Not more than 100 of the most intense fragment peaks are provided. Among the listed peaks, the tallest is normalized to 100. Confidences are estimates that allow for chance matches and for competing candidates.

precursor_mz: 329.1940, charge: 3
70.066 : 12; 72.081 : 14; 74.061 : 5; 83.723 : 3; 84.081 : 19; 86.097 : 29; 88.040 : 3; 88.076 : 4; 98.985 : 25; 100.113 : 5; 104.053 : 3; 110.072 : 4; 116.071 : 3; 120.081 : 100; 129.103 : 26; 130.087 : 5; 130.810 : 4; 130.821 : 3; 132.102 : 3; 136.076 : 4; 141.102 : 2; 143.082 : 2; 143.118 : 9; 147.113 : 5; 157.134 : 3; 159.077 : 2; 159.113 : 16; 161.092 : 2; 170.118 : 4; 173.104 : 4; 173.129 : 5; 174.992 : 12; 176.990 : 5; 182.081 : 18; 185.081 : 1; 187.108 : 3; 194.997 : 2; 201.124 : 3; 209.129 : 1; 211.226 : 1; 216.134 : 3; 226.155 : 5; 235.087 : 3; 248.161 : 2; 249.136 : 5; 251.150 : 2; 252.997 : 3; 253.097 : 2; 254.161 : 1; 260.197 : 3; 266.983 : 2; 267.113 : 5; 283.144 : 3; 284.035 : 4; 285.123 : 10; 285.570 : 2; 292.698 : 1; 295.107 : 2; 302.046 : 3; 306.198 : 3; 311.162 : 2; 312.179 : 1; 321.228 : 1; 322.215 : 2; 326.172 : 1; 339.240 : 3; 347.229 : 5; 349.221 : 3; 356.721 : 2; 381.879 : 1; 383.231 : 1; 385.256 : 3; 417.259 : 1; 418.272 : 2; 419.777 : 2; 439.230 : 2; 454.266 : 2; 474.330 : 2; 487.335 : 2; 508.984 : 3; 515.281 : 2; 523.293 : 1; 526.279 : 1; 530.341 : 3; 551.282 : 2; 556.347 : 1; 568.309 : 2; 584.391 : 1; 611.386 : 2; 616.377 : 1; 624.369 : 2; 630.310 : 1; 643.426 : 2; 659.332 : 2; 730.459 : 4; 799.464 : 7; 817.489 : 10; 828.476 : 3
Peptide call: SVSTHLITK
How sure: 98%
Other possibilities: none
Mods: none | Molecular formula: C43H76N12O14 | Theoretical neutral mass: 984.5604 Da | Intensity explained: 28% | Taxon: Homo sapiens | Precursor neutral mass: 984.560 Da | Order not fixed by the main ion series: S1-V2
Peak labels: 72.081 -> imm(V) | 74.061 -> y1^2 | 84.081 -> imm(K-17) | 86.097 -> imm(L/I) | 110.072 -> imm(H) | 116.071 -> y2-17^2 | 129.103 -> y1-18 | 130.087 -> y1-17 | 147.113 -> y1 | 159.113 -> a2 | 187.108 -> b2 | 248.161 -> y2 | 306.198 -> y5^2 | 356.721 -> y6^2 | 474.330 -> y4 | 611.386 -> y5 | 799.464 -> y7
Further peaks fit a co-eluting peptide: KPLDNASKL, 3+, precursor 329.19. Ions: 132.102 -> y1 | 226.155 -> b2 | 260.197 -> y2 | 339.240 -> b3 | 347.229 -> y3 | 454.266 -> b4 | 568.309 -> b5

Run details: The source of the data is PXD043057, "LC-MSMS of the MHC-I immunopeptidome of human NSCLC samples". The origin of the sample is Homo sapiens. Sample conditions: material: lung tumor tissue; clinical group: non-small cell lung carcinoma; extract: MHC class I immunoprecipitation (W6/32), eluted peptides. The peptides under study were measured in the absence of a protease digestion step. Acquisition was done on orbitrap.